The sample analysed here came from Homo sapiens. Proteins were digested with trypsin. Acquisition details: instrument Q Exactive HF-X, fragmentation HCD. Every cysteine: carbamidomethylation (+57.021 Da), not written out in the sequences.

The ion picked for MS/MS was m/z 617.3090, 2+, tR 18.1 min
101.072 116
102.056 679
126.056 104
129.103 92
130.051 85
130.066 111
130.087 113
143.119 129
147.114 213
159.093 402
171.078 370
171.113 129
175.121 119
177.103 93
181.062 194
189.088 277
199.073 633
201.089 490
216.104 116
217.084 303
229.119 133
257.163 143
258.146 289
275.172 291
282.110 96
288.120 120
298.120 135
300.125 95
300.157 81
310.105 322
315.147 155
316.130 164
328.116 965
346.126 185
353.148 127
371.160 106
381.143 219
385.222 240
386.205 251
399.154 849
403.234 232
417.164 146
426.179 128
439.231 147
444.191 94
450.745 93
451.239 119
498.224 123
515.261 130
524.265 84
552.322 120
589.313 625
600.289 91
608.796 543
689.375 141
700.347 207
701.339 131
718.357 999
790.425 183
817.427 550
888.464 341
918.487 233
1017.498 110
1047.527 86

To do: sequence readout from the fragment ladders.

The precursor appears at m/z 617.3090 with charge 2+; its neutral mass is 1232.603 Da.

The y series goes from the C-terminus, and its starting value is water plus a proton (19.018):
y1 175.121: +156.103 = R
y3 439.231: +264.110 = a gap that may be T + Y (this step gives no order)
y4 552.322: +113.091 = L/I
y5 689.375: +137.053 = H
y6 790.425: +101.050 = T
y7 918.487: +128.062 = Q
y8 1047.527: +129.040 = E
Step from the final y ion to the whole peptide (MH+): 186.08 = W

Reading the b ions from the N-terminus, with a proton (1.007) as the start:
b2 316.130: +315.123 = a gap that may be E + W (this step gives no order)
b3 444.191: +128.061 = Q

Partial sequence: WEQTHL<264.110>R. L stands for leucine or isoleucine, which have the same mass.

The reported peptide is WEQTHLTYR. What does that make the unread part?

264.110: TY, 264.111 by calculation
Total: 1232.594 Da calculated, 1232.603 Da from the precursor.

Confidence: firm
Peak labels:
102.056 → E immonium
608.796 → parent-NH3++
159.093 → W immonium
918.487 → y7
790.425 → y6
316.130 → b2
439.231 → y3
689.375 → y5
298.120 → b2-H2O
515.261 → y8-H2O++
426.179 → b3-H2O
552.322 → y4
451.239 → y7-NH3++
175.121 → y1
101.072 → Q immonium
444.191 → b3
450.745 → y7-H2O++
1047.527 → y8
524.265 → y8++
Probable co-eluting peptide: ESEAVEWQQK (2+, m/z 617.30): y1 147.114, b2 217.084, y2 275.172, b3 346.126, y3 403.234, b4 417.164, y4 589.313, y5 718.357, y6 817.427, y7 888.464